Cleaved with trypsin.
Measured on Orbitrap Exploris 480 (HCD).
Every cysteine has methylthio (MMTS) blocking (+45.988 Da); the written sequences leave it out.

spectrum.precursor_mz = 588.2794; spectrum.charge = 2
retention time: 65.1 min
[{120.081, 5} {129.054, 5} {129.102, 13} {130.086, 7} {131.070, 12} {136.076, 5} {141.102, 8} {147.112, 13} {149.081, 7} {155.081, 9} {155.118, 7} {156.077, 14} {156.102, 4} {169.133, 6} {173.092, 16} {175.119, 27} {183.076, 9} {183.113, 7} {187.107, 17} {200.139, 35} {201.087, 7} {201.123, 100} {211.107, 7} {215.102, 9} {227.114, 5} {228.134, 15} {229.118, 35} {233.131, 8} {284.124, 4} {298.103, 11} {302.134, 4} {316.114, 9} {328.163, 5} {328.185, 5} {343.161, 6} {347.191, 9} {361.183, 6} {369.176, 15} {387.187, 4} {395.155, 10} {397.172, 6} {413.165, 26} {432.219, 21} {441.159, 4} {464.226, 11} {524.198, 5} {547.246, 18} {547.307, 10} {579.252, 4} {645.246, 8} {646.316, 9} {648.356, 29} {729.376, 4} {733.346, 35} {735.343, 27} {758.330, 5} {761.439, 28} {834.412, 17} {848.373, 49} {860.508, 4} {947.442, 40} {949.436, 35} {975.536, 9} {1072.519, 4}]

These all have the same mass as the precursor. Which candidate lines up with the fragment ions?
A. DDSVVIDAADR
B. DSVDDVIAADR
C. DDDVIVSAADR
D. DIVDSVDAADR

Option D: DIVDSVDAADR. Per candidate, the matched b and y ions number 4 for A, 4 for B, 3 for C and 10 for D.

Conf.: 0.99
Assignments: {"175.12": "y1+", "201.12": "a2+", "211.11": "b2-H2O+", "229.12": "b2+", "284.12": "VDS-H2O internal", "302.13": "VDS internal", "328.19": "b3+", "361.18": "y3+", "432.22": "y4+", "547.25": "y5+", "646.32": "y6+", "733.35": "y7+", "848.37": "y8+", "947.44": "y9+"}
Likely co-fragmented peptide: EADVITSIAEK (2+, m/z 588.31): y1+ 147.11, b2+ 201.09, b3+ 316.11, y3+ 347.19, y5+ 547.31, y6+ 648.36, y7+ 761.44, y8+ 860.51, y9+ 975.54